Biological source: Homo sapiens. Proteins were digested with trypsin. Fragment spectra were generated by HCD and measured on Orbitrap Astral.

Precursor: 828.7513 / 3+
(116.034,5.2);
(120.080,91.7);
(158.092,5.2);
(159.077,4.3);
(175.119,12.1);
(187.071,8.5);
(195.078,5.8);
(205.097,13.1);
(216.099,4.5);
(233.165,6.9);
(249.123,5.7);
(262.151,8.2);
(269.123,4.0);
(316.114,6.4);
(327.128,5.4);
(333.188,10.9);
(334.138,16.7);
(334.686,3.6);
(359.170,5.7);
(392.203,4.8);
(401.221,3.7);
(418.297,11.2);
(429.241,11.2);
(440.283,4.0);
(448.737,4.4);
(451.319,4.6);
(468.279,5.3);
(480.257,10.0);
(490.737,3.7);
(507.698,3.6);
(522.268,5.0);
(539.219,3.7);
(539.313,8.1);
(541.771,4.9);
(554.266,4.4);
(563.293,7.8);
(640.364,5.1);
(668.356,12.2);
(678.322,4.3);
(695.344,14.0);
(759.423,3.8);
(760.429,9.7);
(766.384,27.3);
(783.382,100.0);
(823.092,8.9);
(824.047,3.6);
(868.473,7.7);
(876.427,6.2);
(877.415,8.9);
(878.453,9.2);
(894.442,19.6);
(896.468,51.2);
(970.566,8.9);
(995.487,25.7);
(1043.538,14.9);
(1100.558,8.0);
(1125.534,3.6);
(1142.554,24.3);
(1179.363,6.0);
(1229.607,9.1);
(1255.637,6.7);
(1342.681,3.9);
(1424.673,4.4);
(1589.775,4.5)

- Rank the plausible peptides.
  (tmtpro)-YAEDIFGELFTQANTFASR (99%)

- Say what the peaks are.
  120.080 imm(F)
158.092 y_1-NH3
159.077 AS internal
175.119 y_1
187.071 GE internal
205.097 FG internal
216.099 NT internal
249.123 FT internal
262.151 y_2
316.114 AED internal
333.188 y_3
334.138 FGE internal
440.283 a_1
468.279 b_1
480.257 y_4
539.313 b_2
563.293 y_5-H2O
640.364 a_3
668.356 b_3
678.322 y_6-NH3
695.344 y_6
766.384 y_7
783.382 b_4
868.473 a_5
876.427 y_8-H2O
877.415 y_8-NH3
878.453 b_5-H2O
894.442 y_8
896.468 b_5
995.487 y_9
1043.538 b_6
1100.558 b_7
1125.534 y_10-NH3
1142.554 y_10
1229.607 b_8
1255.637 y_11
1342.681 b_9
1424.673 y_13-NH3

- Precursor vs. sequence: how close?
  +1.1 ppm, based on a calculated m/z of 828.7504.

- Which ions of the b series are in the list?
  b1, b2, b3, b4, b5, b6, b7, b8 and b9.

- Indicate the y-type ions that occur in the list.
  y1, y2, y3, y4, y6, y7, y8, y9, y10 and y11.

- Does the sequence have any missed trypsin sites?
  None.